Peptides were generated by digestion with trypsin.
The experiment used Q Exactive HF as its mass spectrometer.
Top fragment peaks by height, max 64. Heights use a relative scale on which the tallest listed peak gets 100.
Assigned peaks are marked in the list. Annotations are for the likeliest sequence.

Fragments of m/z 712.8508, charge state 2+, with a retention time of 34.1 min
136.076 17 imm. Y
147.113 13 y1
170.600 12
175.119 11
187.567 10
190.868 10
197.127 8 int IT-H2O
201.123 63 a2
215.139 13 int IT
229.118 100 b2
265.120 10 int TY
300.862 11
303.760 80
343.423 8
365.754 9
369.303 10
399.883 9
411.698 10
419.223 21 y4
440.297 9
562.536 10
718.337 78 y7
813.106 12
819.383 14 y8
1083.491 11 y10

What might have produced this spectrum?
VEITYTPSDGSQK (secure, 99%)

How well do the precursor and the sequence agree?
The m/z should be 712.8488 in theory, so the error is +2.8 ppm.